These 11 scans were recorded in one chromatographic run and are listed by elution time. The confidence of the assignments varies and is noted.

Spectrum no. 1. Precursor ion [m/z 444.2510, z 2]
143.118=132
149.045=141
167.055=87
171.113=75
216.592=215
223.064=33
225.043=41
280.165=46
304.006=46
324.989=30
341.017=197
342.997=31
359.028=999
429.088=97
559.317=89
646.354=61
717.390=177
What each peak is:
y5: 559.317
y5^2: 280.165
y6 +S: 646.354
y7 +A: 717.390
b2 +AV: 171.113
a2: 143.118
Rank 1: AVASPTVSR
Conf.: fairly high, 90%
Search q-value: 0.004; From protein: Tubulin polymerization-promoting protein isoform X1 (tppp, A0AC58HI32)

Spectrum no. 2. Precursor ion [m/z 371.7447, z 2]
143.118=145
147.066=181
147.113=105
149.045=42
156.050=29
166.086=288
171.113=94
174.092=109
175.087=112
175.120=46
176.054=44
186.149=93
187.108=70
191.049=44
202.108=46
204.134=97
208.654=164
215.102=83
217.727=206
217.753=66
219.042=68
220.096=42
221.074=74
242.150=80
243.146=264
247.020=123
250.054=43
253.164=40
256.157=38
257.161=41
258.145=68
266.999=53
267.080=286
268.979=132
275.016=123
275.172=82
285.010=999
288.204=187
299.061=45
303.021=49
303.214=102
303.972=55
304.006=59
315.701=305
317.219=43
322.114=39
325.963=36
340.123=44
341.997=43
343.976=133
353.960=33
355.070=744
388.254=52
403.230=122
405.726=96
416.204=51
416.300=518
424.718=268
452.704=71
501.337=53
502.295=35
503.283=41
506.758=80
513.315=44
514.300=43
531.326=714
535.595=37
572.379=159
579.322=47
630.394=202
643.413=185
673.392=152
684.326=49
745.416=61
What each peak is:
y1 +K: 147.113
y2 +Q: 275.172
y3 +I: 388.254
y4 +L: 501.337
y5 +A: 572.379
b2 +IG: 171.113
b3 +A: 242.150
y2-H2O: 257.161
y2-NH3: 258.145
a2: 143.118
Rank 1: IGALIQK
Conf.: low, 45%
Other possibilities: LGALLQK (low, 45%)
Mass alone cannot separate the I and L versions.

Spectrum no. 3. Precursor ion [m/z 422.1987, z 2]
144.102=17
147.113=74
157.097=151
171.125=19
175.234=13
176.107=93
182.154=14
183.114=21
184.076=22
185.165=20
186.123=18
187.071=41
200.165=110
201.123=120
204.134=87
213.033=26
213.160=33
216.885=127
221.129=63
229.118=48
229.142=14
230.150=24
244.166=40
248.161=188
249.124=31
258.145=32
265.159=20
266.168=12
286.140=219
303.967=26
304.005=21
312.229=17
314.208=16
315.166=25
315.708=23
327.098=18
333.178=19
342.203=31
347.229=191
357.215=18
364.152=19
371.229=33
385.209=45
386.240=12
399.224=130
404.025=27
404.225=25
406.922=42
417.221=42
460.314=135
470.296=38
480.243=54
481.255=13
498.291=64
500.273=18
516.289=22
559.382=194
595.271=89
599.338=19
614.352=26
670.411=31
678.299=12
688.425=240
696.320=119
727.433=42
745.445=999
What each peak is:
y1 +K: 147.113
y2 +G: 204.134
y3 +E: 333.178
y4 +F: 480.243
y5 +D: 595.271
y6 +T: 696.320
b2 +FT: 249.124
b3 +D: 364.152
y2-H2O: 186.123
y3-H2O: 315.166
a2: 221.129
Rank 1: FTDFEGK
Conf.: fairly high, 90%
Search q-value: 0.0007

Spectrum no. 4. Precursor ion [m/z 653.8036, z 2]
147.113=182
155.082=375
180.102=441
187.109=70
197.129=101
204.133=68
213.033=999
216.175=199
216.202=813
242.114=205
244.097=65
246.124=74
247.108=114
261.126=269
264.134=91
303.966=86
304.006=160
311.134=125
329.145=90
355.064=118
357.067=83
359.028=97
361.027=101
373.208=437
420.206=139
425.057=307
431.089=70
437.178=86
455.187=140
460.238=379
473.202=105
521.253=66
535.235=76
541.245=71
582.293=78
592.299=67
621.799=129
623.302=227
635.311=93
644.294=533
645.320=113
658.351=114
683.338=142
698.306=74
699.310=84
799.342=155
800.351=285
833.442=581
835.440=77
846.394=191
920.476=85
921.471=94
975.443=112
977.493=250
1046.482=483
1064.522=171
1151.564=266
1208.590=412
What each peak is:
y1 +K: 147.113
y2 +G: 204.133
y5 +SYQ: 582.293
y6 +T: 683.338
y7 +Y: 846.394
y8 +E: 975.443
y9 +A: 1046.482
b2 +LM[Oxidation]: 261.126
y2-NH3: 187.109
b2-CH4SO: 197.129
precursor-CH4SO^2: 621.799
Rank 1: LM[Oxidation]AEYTSYQGK
Conf.: fairly high, 90%
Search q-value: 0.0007; From protein: Cyclic nucleotide-gated channel cone photoreceptor subunit alpha isoform X1 (cnga3a, A0A8M2BDH8)

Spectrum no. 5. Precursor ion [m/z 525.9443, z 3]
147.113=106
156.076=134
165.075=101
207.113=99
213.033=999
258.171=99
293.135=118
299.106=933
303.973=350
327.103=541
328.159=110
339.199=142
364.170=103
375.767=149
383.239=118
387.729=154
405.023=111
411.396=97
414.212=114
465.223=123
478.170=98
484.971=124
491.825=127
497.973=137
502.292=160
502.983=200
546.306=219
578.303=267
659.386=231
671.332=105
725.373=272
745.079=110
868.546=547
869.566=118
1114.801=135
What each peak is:
y1 +K: 147.113
y3 +HV: 383.239
y4 +Y: 546.306
y5 +L: 659.386
b6: 671.332
b3-H2O: 339.199
Rank 1: KDIAQDM[Oxidation]VLYHVK
Conf.: fairly high, 90%
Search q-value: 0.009; From protein: Rod cGMP-specific 3',5'-cyclic phosphodiesterase subunit beta isoform X1 (pde6b, A0AC58IAR7)

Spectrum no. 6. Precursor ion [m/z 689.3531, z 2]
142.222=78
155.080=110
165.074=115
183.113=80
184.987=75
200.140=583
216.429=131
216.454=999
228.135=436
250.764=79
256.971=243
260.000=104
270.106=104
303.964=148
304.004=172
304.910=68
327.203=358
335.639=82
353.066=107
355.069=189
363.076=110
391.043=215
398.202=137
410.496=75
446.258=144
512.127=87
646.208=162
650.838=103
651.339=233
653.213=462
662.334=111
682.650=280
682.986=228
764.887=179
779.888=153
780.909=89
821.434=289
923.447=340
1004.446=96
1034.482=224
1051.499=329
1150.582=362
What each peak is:
y4: 446.258
y6 +SE: 662.334
y8 +NF: 923.447
y9 +Q: 1051.499
y10 +V: 1150.582
b2 +NL: 228.135
b3 +V: 327.203
y9-NH3: 1034.482
a2: 200.140
Rank 1: NLVQNFSEAEVK
Conf.: fairly high, 90%
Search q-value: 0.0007; From protein: Uncharacterized protein isoform X1 (epn1b, A0AC58HZ89)

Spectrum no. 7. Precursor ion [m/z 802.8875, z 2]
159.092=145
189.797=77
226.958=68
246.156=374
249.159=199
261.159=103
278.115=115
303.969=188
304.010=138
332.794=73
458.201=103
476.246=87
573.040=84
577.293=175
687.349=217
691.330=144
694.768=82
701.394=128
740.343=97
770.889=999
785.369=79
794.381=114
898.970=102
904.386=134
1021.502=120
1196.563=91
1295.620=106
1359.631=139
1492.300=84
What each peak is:
y2 +AR: 246.156
y6: 701.394
b4: 458.201
b8: 904.386
b12: 1359.631
b12-CH4SO: 1295.620
precursor-CH4SO^2: 770.889
precursor-NH3^2: 794.381
Rank 1: ARDDM[Oxidation]IADLLNDAR
Conf.: low, 60%

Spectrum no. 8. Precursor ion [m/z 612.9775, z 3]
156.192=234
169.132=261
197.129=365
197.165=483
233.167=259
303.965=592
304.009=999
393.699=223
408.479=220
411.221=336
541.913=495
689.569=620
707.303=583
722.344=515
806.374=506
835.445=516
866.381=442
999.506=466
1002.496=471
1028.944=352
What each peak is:
y6: 707.303
y7 +V: 806.374
y9 +PV: 1002.496
b6: 722.344
b7 +I: 835.445
Rank 1: EVHDIQIPVVMDENAK
Conf.: fairly high, 90%
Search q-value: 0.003; From protein: Uncharacterized protein isoform X1 (si:ch211-113g11.6, A0AC58HGW0)

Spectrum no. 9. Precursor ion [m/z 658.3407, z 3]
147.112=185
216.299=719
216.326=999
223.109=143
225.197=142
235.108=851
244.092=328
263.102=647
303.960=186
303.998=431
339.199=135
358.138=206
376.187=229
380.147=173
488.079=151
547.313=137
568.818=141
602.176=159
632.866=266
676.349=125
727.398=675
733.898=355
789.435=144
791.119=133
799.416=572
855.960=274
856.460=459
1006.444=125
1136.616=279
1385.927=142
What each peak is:
y1 +K: 147.112
y5: 547.313
y6 +E: 676.349
y7 +L: 789.435
y10^2 +PLH: 568.818
y11^2 +K: 632.866
y13^2 +SD: 733.898
y14^2 +M: 799.416
y15^2 +L: 855.960
b2 +DF: 263.102
b3 +L: 376.187
a2: 235.108
y15^2+i: 856.460
Rank 1: DFLMSDKPLHLEASLEK
Conf.: high, 99%
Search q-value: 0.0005; From protein: S-arrestin (saga, Q6NUV2)

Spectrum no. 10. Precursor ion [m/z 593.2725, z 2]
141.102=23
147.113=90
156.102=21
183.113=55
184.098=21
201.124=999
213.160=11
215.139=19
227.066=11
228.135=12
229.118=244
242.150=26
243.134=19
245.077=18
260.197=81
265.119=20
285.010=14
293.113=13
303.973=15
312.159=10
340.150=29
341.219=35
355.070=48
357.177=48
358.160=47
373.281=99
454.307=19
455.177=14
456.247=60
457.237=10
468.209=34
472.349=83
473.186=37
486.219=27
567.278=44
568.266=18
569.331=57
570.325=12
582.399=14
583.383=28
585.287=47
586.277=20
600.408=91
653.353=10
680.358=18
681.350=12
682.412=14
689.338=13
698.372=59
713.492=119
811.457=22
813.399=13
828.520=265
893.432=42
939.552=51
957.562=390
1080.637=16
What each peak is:
y5: 689.338
y7 +GF: 893.432
b2 +YE: 293.113
a2: 265.119
Rank 1: YEGFFGFYR
Conf.: fairly high, 90%
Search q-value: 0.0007; From protein: Calcium-binding mitochondrial carrier protein Aralar1 (slc25a12, Q6PFM3)
Apparently also in the isolation window: DLEDLQVLIK, 2+, precursor 593.34. Ions: y1 147.113, b2 229.118, y2 260.197, b3 358.160, y3 373.281, y4 472.349, b4 473.186, y5 600.408, y6 713.492, b7 813.399, y7 828.520, y8 957.562

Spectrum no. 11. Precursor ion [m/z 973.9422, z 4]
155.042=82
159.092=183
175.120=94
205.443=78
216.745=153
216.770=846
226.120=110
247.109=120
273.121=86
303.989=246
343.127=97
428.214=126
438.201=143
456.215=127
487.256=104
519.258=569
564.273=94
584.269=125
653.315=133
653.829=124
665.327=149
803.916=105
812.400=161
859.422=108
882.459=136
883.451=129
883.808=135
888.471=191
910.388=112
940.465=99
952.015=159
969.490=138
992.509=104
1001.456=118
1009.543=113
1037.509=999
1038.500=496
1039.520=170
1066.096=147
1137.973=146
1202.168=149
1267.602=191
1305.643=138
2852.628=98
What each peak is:
y1 +R: 175.120
y4 +ELM[Oxidation]: 564.273
y5 +T: 665.327
y6 +F: 812.400
y7 +Q: 940.465
y8 +P: 1037.509
y8^2: 519.258
y10 +TE: 1267.602
y8-CH4SO^2: 487.256
b4-H2O: 343.127
b5-H2O: 456.215
b7-H2O: 584.269
b21-H2O^2: 1137.973
Imm-W: 159.092
Rank 1: EGSSIGAIDSNLDWSHNFTNM[Oxidation]LGYTEPQFTELM[Oxidation]R
Conf.: low, 60%

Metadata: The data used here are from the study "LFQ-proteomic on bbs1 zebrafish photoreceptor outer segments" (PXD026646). The origin of the sample is Danio rerio. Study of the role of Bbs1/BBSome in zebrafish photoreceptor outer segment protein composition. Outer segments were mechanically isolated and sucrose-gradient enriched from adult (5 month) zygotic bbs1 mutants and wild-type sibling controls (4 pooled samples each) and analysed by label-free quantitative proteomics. The sample: material: photoreceptor outer segments (retina); genotype: wild type sibling; time: adult, 5 months; extract: sucrose gradient enriched outer segments. Proteins were digested with trypsin. Instrument: Q Exactive HF, HCD.